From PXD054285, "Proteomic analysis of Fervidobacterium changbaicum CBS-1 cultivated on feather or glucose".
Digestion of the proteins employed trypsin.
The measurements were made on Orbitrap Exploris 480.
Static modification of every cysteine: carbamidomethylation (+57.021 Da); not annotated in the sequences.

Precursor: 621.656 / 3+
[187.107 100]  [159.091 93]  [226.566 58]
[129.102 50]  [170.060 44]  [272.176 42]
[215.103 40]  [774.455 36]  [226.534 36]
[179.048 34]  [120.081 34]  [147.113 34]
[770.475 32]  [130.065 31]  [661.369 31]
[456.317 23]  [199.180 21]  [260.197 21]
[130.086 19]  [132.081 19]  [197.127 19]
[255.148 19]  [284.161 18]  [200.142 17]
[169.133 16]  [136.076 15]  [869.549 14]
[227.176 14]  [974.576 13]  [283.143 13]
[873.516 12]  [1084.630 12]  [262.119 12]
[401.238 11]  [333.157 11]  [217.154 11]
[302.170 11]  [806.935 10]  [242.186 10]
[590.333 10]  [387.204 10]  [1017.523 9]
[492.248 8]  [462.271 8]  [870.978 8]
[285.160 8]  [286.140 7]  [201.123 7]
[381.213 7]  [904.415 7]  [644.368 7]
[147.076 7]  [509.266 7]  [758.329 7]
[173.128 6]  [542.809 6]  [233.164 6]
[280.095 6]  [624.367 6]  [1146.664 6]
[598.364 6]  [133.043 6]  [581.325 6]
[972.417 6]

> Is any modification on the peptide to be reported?
The answer is no.

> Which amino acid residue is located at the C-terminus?
Lysine, symbol K.

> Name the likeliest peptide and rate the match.
DVAGDGTTTATVLAQAMIK 0.99

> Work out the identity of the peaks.
129.10 [y(1)-H2O], 130.09 [y(1)-NH3], 147.11 [y(1)], 187.11 [a(2)], 215.10 [b(2)], 242.19 [y(2)-H2O], 260.20 [y(2)], 286.14 [b(3)], 462.27 [y(4)], 590.33 [y(5)], 661.37 [y(6)], 774.46 [y(7)], 873.52 [y(8)], 972.42 [b(11)-H2O], 974.58 [y(9)], 1146.66 [y(11)]

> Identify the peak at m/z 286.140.
Peak at m/z 286.140, assigned b(3): the first 3 residues (DVA), charge 1+.